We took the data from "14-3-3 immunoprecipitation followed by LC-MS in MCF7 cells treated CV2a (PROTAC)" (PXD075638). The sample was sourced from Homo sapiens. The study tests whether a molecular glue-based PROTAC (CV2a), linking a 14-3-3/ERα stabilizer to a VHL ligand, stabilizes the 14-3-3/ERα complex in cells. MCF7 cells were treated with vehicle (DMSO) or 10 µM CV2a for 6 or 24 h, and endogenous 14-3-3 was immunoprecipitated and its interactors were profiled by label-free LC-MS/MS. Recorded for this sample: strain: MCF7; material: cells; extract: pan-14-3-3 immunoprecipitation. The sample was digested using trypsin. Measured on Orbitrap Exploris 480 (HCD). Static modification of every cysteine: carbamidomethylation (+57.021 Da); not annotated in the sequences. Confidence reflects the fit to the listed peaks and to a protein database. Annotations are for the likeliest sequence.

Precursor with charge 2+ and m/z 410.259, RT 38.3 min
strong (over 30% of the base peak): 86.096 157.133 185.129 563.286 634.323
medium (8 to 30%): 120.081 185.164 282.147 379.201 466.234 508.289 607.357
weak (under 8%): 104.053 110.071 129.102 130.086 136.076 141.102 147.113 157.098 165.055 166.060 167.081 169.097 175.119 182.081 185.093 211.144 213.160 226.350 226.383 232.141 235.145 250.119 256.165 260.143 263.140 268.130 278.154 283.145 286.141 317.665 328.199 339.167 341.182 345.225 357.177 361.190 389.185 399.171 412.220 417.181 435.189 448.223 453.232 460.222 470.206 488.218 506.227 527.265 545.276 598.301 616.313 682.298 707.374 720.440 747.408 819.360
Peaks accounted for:
| m/z | ion |
|---|---|
| 86.10 | L/I immonium |
| 607.36 | y5 |
| 185.16 | a2 |
| 508.29 | y4 |
| 213.16 | b2 |
| 136.08 | Y immonium |
| 720.44 | y6 |
| 175.12 | y1 |
| 345.23 | y3 |
| 328.20 | y3-NH3 |
| 232.14 | y2 |
Possible identities: {"VIVYLGR": 0.99}
Chemical formula: C39H66N10O9 | Theoretical neutral mass: 818.5014 Da | Explained intensity: 27% | Backbone bonds with an ion: 6 of 6